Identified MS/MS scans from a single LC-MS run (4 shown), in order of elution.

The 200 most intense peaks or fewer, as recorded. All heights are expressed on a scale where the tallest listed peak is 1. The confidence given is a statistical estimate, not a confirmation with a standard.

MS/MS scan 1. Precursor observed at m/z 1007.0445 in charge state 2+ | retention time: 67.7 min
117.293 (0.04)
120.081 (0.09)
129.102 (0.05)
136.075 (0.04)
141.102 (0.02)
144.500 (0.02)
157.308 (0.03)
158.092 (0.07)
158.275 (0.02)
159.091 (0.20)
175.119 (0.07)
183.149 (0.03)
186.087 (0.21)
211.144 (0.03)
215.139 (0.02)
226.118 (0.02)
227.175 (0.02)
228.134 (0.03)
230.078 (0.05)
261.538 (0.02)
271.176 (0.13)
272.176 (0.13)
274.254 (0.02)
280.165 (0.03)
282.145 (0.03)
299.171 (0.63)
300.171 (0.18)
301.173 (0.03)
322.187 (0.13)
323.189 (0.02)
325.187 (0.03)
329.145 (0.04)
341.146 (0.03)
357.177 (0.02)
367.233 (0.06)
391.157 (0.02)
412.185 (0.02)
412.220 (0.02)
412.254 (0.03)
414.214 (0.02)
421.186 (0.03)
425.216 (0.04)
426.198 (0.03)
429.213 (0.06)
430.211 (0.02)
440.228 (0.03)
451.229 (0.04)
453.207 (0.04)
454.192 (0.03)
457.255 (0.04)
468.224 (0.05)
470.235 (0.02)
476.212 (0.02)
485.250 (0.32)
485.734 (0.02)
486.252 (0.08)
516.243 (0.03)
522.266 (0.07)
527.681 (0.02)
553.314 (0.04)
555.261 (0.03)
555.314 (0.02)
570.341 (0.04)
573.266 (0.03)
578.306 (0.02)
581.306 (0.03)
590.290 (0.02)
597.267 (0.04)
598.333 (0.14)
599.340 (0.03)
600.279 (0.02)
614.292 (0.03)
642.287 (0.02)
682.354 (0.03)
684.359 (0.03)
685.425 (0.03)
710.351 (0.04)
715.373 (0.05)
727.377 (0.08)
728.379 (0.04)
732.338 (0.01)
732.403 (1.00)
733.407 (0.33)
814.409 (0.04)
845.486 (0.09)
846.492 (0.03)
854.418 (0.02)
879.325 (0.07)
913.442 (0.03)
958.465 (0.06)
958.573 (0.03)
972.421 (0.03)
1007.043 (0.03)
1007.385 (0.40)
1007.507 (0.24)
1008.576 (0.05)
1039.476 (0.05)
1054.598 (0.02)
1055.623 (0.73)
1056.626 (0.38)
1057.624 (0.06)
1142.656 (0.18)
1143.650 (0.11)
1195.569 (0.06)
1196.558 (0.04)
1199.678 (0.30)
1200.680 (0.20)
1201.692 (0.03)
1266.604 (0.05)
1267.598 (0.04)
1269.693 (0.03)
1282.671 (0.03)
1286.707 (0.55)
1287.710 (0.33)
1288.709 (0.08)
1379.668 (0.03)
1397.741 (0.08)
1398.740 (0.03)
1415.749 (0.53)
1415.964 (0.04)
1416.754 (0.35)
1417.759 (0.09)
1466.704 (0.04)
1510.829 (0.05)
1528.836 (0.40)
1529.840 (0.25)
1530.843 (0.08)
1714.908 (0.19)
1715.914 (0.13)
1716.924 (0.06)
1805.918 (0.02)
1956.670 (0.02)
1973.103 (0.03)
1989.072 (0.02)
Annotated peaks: y1 +R = 175.119, y2 +F = 322.187, y3 +E = 451.229, y4 +A = 522.266, y6 +PL = 732.403, y7 +I = 845.486, y8 +L = 958.573, y9 +P = 1055.623, y10 +S = 1142.656, y11 +G = 1199.678, y12 +S = 1286.707, y13 +E = 1415.749, y14 +L = 1528.836, y15 +W = 1714.908, b2 +NA = 186.087, b3 +L = 299.171, b4 +W = 485.250, b5 +L = 598.333, b6 +E = 727.377, b7 +S = 814.409, b9 +GS = 958.465, y6-NH3 = 715.373, y12-NH3 = 1269.693, y13-H2O = 1397.741, y14-H2O = 1510.829, b3-NH3 = 282.145, b4-NH3 = 468.224, b5-NH3 = 581.306, b6-NH3 = 710.351, a2 = 158.092, a3 = 271.176, a4 = 457.255, a5 = 570.341, precursor++ = 1007.043, internal PL-CO = 183.149, internal PL = 211.144, internal LI = 227.175, internal LW-CO = 272.176, internal LW = 300.171, internal SGSP = 329.145, internal WLE = 429.213, internal WLES = 516.243, F immonium = 120.081, W immonium = 159.091, internal LW 13C = 301.173, y2 13C = 323.189, b4 13C = 486.252, b5 13C = 599.340, b6 13C = 728.379, y6 13C = 733.407, y7 13C = 846.492, y9 13C = 1056.626, y9 13C2 = 1057.624, y10 13C = 1143.650, y11 13C = 1200.680, y11 13C2 = 1201.692, y12 13C = 1287.710, y12 13C2 = 1288.709, y13-H2O 13C = 1398.740, y13 13C = 1416.754, y13 13C2 = 1417.759, y14 13C = 1529.840, y14 13C2 = 1530.843, y15 13C = 1715.914, y15 13C2 = 1716.924
Top candidate: NALWLESGSPLIPLAEFR (confidence 0.99)
Mods: none
Precursor mass error: +0.7 ppm
Explained intensity: 79%
Backbone bonds with an ion: 15 of 17
Species: Brassica napus

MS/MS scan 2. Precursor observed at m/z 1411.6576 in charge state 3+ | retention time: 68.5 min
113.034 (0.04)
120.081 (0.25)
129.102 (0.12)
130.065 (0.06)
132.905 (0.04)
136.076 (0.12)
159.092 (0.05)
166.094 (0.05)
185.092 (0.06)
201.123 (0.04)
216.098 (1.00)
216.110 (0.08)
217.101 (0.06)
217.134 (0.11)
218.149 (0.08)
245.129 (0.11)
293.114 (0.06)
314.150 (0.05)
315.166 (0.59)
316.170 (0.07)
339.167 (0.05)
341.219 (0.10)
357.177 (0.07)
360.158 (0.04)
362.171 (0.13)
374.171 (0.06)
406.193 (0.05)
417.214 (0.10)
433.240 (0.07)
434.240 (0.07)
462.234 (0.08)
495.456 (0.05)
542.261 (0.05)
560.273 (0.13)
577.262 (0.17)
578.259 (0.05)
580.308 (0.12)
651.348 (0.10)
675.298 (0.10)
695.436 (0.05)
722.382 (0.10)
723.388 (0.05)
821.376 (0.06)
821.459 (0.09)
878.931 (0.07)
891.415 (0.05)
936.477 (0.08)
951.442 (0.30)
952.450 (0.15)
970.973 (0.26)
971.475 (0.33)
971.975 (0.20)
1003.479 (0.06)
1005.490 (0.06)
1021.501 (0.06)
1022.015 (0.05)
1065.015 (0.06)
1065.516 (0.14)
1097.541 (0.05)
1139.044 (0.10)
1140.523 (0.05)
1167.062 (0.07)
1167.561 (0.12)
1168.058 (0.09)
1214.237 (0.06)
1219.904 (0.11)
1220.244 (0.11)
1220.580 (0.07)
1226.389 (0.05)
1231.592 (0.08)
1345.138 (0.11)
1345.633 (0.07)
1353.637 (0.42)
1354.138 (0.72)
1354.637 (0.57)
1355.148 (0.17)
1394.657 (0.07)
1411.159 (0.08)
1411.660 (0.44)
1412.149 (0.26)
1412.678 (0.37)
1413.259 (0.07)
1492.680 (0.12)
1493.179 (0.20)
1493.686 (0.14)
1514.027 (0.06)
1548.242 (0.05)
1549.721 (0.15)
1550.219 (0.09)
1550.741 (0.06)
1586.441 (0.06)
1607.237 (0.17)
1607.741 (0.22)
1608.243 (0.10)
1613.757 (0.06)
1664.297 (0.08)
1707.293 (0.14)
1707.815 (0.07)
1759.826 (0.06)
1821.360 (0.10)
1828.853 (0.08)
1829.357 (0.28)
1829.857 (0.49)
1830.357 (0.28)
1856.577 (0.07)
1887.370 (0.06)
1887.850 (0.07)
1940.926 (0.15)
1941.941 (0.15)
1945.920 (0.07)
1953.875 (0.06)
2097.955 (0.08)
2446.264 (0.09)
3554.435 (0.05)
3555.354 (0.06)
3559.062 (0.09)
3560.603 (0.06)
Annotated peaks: y2 +AK = 218.149, y4 +TN = 433.240, y5 +F = 580.308, y6 +A = 651.348, y7 +A = 722.382, y8 +V = 821.459, y9 +D = 936.477, y17++ = 878.931, y19 +PS = 1940.926, y19++ = 970.973, y21++ +ST = 1065.015, y23++ +GF = 1167.062, y24++ +E = 1231.592, y26++ +PF = 1353.637, y28++ +YD = 1492.680, y34++ = 1828.853, b2 +TN = 216.098, b3 +V = 315.166, b4 +F = 462.234, b5 +D = 577.262, b7 +PF = 821.376, b9 +SL = 1021.501, y1-H2O = 129.102, y2-NH3 = 201.123, y26-NH3++ = 1345.138, b9-H2O = 1003.479, b12-H2O = 1394.657, a4 = 434.240, precursor+++ = 1411.660, internal PS = 185.092, internal PF-CO = 217.134, internal PF = 245.129, internal DVAA = 357.177, internal FDP = 360.158, internal VFD = 362.171, internal PFE = 374.171, internal PFSLD = 560.273, internal PFEGF = 578.259, F immonium = 120.081, Y immonium = 136.076, b2 13C = 217.101, b3 13C = 316.170, y7 13C = 723.388, y19++ 13C = 971.475, y19++ 13C2 = 971.975, y21++ 13C = 1065.516, y23++ 13C = 1167.561, y23++ 13C2 = 1168.058, y26-NH3++ 13C = 1345.633, y26++ 13C = 1354.138, y26++ 13C2 = 1354.637, y26++ 13C3 = 1355.148, y28++ 13C = 1493.179, y28++ 13C2 = 1493.686, y34++ 13C = 1829.357, y34++ 13C2 = 1829.857, y34++ 13C3 = 1830.357, y19 13C = 1941.941
Top candidate: TNVFDPFSLDLYDPFEGFSTPSGMTNTTSKDVAAFTNAK (confidence 0.99)
Mods: none
Precursor mass error: -1.5 ppm
Explained intensity: 66%
Backbone bonds with an ion: 20 of 38
Species: Brassica napus

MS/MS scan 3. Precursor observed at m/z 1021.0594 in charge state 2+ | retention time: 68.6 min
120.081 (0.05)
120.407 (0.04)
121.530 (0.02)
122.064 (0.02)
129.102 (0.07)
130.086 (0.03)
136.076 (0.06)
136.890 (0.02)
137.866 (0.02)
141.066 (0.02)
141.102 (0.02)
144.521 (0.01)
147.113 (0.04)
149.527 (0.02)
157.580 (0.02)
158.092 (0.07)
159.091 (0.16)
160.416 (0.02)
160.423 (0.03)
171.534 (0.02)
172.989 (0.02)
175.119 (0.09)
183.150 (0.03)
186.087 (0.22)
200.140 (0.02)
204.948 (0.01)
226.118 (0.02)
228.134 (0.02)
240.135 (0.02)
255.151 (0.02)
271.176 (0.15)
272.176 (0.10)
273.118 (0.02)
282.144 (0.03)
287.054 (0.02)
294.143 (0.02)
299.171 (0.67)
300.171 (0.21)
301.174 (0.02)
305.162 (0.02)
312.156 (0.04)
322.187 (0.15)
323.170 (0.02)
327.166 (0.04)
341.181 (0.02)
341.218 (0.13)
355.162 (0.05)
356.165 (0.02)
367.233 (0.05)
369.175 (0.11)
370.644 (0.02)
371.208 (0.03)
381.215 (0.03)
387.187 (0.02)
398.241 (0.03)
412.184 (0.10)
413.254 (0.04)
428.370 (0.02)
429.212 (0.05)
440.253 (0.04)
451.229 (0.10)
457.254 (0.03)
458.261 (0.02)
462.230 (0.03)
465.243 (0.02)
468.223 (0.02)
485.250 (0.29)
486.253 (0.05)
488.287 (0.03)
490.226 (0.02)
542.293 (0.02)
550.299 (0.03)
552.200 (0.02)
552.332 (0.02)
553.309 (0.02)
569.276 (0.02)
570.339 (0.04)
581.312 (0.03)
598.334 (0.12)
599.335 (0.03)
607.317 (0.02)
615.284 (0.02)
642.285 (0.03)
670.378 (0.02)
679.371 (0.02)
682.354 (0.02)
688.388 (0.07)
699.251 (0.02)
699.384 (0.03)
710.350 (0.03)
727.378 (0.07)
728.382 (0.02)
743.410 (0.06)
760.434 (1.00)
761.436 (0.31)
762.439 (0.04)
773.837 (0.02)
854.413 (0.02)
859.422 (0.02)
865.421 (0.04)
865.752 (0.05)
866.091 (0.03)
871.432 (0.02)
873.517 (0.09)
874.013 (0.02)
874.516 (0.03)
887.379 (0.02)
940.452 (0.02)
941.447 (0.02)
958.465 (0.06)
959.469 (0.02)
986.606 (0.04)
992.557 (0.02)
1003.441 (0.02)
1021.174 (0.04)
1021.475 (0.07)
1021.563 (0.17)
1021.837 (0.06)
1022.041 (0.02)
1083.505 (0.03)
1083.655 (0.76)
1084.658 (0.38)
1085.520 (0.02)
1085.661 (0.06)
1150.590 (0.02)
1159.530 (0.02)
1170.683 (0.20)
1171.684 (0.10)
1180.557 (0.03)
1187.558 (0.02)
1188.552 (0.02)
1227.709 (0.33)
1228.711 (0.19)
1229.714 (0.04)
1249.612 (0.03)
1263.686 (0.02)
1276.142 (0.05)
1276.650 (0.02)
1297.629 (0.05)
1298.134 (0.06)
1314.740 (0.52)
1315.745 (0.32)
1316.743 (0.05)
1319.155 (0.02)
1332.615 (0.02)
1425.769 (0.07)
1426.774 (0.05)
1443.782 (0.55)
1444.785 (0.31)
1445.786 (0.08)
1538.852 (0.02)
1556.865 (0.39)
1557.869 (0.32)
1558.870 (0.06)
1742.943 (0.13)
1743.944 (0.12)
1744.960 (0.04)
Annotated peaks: y1 +R = 175.119, y2 +F = 322.187, y3 +E = 451.229, y4 +V = 550.299, y6 +PL = 760.434, y7 +I = 873.517, y8 +L = 986.606, y9 +P = 1083.655, y10 +S = 1170.683, y11 +G = 1227.709, y12 +S = 1314.740, y13 +E = 1443.782, y14 +L = 1556.865, y15 +W = 1742.943, b2 +NA = 186.087, b3 +L = 299.171, b4 +W = 485.250, b5 +L = 598.334, b6 +E = 727.378, b8 +SG = 871.432, b9 +S = 958.465, y2-NH3 = 305.162, y6-NH3 = 743.410, y13-H2O = 1425.769, y14-H2O = 1538.852, b3-NH3 = 282.144, b4-NH3 = 468.223, b5-NH3 = 581.312, b6-NH3 = 710.350, b9-H2O = 940.452, b11-H2O = 1150.590, a2 = 158.092, a3 = 271.176, a4 = 457.254, a5 = 570.339, a6 = 699.384, internal LW-CO = 272.176, internal LW = 300.171, internal ALW = 371.208, internal LESG = 387.187, internal LWL = 413.254, internal WLE = 429.212, internal LWLE = 542.293, F immonium = 120.081, W immonium = 159.091, internal LW 13C = 301.174, b4 13C = 486.253, b5 13C = 599.335, b6 13C = 728.382, y6 13C = 761.436, y6 13C2 = 762.439, y7 13C = 874.516, b9-H2O 13C = 941.447, b9 13C = 959.469, y9 13C = 1084.658, y9 13C2 = 1085.661, y10 13C = 1171.684, y11 13C = 1228.711, y11 13C2 = 1229.714, y12 13C = 1315.745, y12 13C2 = 1316.743, y13-H2O 13C = 1426.774, y13 13C = 1444.785, y13 13C2 = 1445.786, y14 13C = 1557.869, y14 13C2 = 1558.870, y15 13C = 1743.944, y15 13C2 = 1744.960
Top candidate: NALWLESGSPLIPLVEFR (confidence 0.99)
Mods: none
Precursor mass error: -0.1 ppm
Explained intensity: 78%
Backbone bonds with an ion: 15 of 17
Species: Brassica napus

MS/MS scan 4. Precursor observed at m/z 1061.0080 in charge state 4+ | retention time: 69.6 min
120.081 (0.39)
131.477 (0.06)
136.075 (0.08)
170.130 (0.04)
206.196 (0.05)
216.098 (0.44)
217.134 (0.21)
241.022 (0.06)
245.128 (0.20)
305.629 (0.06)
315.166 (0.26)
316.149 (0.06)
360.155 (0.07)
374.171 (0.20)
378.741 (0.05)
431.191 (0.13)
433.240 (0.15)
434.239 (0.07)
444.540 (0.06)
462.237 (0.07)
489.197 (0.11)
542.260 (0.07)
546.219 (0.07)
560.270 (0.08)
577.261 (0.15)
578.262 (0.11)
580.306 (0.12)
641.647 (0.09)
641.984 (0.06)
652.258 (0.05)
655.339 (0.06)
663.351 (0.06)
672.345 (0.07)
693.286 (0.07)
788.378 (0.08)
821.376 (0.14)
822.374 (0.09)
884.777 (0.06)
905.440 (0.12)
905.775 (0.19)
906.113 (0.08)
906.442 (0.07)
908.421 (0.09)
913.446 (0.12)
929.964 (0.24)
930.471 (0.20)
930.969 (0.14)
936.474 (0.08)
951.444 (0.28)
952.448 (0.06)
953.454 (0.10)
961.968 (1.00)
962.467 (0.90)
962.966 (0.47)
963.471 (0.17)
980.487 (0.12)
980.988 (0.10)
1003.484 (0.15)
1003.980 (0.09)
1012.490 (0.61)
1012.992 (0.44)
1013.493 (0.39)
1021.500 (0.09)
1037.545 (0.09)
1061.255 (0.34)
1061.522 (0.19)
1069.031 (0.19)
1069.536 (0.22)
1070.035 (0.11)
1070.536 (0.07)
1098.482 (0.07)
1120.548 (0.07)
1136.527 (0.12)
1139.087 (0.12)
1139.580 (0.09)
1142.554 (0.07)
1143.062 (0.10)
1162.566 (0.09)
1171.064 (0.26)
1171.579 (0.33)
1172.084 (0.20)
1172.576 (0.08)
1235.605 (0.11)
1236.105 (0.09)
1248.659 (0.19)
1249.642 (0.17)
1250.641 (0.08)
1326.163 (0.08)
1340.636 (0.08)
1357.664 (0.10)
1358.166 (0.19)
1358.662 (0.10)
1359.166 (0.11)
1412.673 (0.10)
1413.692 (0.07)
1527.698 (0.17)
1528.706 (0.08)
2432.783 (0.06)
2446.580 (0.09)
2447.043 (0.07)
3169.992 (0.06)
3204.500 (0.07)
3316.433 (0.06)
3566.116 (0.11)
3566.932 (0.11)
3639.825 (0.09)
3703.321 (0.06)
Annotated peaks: y4 = 433.240, y5 +F = 580.306, y9 = 936.474, y12 +PSK = 1248.659, y18++ = 913.446, y19++ +P = 961.968, y19+++ = 641.647, y20++ +T = 1012.490, y21++ +L = 1069.031, y22++ +F = 1142.554, y23++ +G = 1171.064, y24++ +E = 1235.605, y26++ +PF = 1357.664, y26+++ = 905.440, b2 +TN = 216.098, b3 +V = 315.166, b4 +F = 462.237, b5 +D = 577.261, b7 +PF = 821.376, b8 +S = 908.421, b9 +L = 1021.500, b10 +D = 1136.527, b12 +LY = 1412.673, b13 +D = 1527.698, y19-CH4SO++ = 929.964, y19-NH3++ = 953.454, y20-CH4SO++ = 980.487, y23-NH3++ = 1162.566, b9-H2O = 1003.484, a4 = 434.239, internal PF-CO = 217.134, internal PF = 245.128, internal SLD = 316.149, internal FDP = 360.155, internal PFE = 374.171, internal PFEG = 431.191, internal DPFE = 489.197, internal PFSLD = 560.270, internal PFEGF = 578.262, F immonium = 120.081, Y immonium = 136.075, y19+++ 13C = 641.984, b7 13C = 822.374, y26+++ 13C = 905.775, y26+++ 13C2 = 906.113, y26+++ 13C3 = 906.442, y19-CH4SO++ 13C = 930.471, y19-CH4SO++ 13C2 = 930.969, y19++ 13C = 962.467, y19++ 13C2 = 962.966, y19++ 13C3 = 963.471, y20-CH4SO++ 13C = 980.988, y20++ 13C = 1012.992, y20++ 13C2 = 1013.493, y21++ 13C = 1069.536, y21++ 13C2 = 1070.035, y21++ 13C3 = 1070.536, y22++ 13C = 1143.062, y24++ 13C = 1236.105, y26++ 13C = 1358.166, y26++ 13C2 = 1358.662, y26++ 13C3 = 1359.166, b13 13C = 1528.706
Top candidate: TNVFDPFSLDLYDPFEGFLTPSGM(+15.99)TNAPSKDVAAFTNAK (confidence 0.99)
Mods: oxidation on M24
Precursor mass error: +1.0 ppm
Explained intensity: 73%
Backbone bonds with an ion: 21 of 38
Species: Brassica napus

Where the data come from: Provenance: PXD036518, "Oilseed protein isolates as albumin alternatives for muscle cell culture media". Sample conditions: organism: Brassica napus; material: rapeseed protein isolate; extract: alkaline extraction, acid precipitation, soluble at pH 7.2, ultrafiltration 3 kDa. Protease: trypsin. Acquisition details: instrument Orbitrap Exploris 480, fragmentation HCD.